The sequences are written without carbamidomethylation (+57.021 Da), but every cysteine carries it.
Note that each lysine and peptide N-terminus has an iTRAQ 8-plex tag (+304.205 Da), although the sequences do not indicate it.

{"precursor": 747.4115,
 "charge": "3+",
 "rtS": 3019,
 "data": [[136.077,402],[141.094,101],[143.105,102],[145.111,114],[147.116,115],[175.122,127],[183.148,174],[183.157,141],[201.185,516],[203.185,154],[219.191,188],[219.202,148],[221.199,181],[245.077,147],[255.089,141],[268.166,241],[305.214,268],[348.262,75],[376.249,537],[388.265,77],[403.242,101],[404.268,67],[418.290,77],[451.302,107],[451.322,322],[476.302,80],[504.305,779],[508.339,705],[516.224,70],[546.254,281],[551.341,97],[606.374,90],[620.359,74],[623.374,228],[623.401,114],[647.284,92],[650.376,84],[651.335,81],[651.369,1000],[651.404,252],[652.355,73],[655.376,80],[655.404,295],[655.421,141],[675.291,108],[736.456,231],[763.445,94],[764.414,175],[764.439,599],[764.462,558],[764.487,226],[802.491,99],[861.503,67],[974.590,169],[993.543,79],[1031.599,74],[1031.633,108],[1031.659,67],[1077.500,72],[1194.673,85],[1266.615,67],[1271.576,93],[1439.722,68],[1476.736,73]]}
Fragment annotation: 651.369 b3, 504.305 b2, 508.339 y2, 764.462 b4, 376.249 b1, 136.077 imm. Y, 451.322 y1, 655.404 y3, 546.254 internal-PLGYD, 268.166 internal-PLG, 736.456 a4, 623.374 a3, 974.590 b6, 245.077 internal-DE, 675.291 internal-PLGYDE, 1031.633 b7, 802.491 y4, 1194.673 b8, 476.302 a2, 1476.736 y10, 861.503 b5, 1266.615 y8
Top candidate: AQFLPLGYDEFFGK
ID confidence: 0.99
Other contenders: none close
Monoisotopic mass: 2239.2139 Da; Matched intensity: 53%; Measured neutral mass: 2239.213 Da; Residues the ladder does not order: D9-E10

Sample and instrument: The sample material stems from Arachis hypogaea. Conditions of this sample: run type: fraction series; material: shell; extract: high-pH reversed-phase peptide fraction; itraq channels: mixed treatment conditions. The digestion used trypsin. Data were collected on TripleTOF 5600.